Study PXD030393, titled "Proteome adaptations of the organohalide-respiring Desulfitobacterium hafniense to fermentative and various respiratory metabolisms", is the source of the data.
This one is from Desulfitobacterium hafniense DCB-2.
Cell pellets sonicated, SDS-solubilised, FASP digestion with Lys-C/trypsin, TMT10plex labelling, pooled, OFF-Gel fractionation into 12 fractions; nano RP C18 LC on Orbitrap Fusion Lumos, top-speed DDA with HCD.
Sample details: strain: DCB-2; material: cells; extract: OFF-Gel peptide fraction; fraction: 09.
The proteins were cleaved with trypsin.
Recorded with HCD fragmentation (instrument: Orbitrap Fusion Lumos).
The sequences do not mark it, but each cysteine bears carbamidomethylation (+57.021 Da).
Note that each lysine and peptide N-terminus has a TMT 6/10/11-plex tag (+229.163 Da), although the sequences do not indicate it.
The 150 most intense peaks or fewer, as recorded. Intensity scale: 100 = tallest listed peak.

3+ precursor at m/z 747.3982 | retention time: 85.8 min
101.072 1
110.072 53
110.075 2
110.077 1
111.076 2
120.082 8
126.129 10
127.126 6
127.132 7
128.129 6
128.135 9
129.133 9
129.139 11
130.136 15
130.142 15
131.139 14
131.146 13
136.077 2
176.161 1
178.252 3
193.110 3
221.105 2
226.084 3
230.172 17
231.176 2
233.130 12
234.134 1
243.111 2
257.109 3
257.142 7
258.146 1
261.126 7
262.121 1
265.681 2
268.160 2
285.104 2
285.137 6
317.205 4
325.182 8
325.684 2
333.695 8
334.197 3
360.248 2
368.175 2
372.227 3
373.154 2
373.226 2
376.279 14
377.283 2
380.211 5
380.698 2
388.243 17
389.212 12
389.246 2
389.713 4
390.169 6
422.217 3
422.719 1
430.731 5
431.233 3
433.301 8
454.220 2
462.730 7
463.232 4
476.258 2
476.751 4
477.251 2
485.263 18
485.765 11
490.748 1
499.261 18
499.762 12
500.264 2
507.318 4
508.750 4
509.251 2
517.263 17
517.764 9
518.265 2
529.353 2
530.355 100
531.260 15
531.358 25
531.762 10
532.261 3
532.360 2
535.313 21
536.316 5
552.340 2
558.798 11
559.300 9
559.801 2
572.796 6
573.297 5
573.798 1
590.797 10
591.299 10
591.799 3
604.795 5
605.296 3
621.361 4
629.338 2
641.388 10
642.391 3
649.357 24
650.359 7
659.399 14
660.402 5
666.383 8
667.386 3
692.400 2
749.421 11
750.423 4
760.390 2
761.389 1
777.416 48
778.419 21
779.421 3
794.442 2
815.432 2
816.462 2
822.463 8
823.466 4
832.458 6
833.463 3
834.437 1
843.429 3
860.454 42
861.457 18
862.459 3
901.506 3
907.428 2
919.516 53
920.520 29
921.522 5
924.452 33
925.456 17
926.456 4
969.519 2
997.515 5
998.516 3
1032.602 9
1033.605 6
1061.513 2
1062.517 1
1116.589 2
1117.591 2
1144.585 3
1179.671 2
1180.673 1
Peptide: SAFNQM(ox)HFLPYEPGK (almost certain, 99%)
Modifications: oxidation on M6; Formula: C98[13C]8H156N22[15N]2O27S; Calculated mass: 2239.1502 Da; Bonds covered: 14 of 14; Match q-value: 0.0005; From protein: Heat-inducible transcription repressor HrcA (hrcA, B8FUN6); Position in protein: 133-147; Organism: Desulfitobacterium hafniense; Neutral mass: 2239.173 Da; Stretches of unproven order: none
Annotated peaks:
  101.072 imm(Q)
  110.072 imm(H)
  111.076 imm(H) 13C
  120.082 imm(F)
  126.129 reporter ion
  127.126 reporter ion
  127.132 reporter ion
  128.129 reporter ion
  128.135 reporter ion
  129.133 reporter ion
  129.139 reporter ion
  130.136 reporter ion
  130.142 reporter ion
  131.139 reporter ion
  131.146 reporter ion
  136.077 imm(Y)
  230.172 tag ion
  231.176 tag ion 13C
  233.130 PY-CO internal
  234.134 PY-CO internal 13C
  243.111 NQ internal
  257.109 M(ox)H-CO internal
  257.142 HF-CO internal
  258.146 HF-CO internal 13C
  261.126 PY internal
  262.121 FN internal
  265.681 y(3)++
  285.104 M(ox)H internal
  285.137 HF internal
  317.205 b(1)
  360.248 a(2)
  376.279 y(1)
  377.283 y(1) 13C
  388.243 b(2)
  389.246 b(2) 13C
  390.169 PYE internal
  433.301 y(2)
  507.318 a(3)
  530.355 y(3)
  531.260 b(7)++
  531.358 y(3) 13C
  531.762 b(7)++ 13C
  532.261 b(7)++ 13C2
  532.360 y(3) 13C2
  535.313 b(3)
  536.316 b(3) 13C
  604.795 b(8)++
  605.296 b(8)++ 13C
  621.361 a(4)
  641.388 y(4)-H2O
  642.391 y(4)-H2O 13C
  649.357 b(4)
  650.359 b(4) 13C
  659.399 y(4)
  660.402 y(4) 13C
  749.421 a(5)
  750.423 a(5) 13C
  760.390 b(5)-NH3
  761.389 b(5)-NH3 13C
  777.416 b(5)
  778.419 b(5) 13C
  779.421 b(5) 13C2
  822.463 y(5)
  823.466 y(5) 13C
  860.454 b(6)-CH4SO
  861.457 b(6)-CH4SO 13C
  862.459 b(6)-CH4SO 13C2
  901.506 y(6)-H2O
  907.428 b(6)-NH3
  919.516 y(6)
  920.520 y(6) 13C
  921.522 y(6) 13C2
  924.452 b(6)
  925.456 b(6) 13C
  926.456 b(6) 13C2
  997.515 b(7)-CH4SO
  998.516 b(7)-CH4SO 13C
  1032.602 y(7)
  1033.605 y(7) 13C
  1061.513 b(7)
  1062.517 b(7) 13C
  1144.585 b(8)-CH4SO
  1179.671 y(8)
  1180.673 y(8) 13C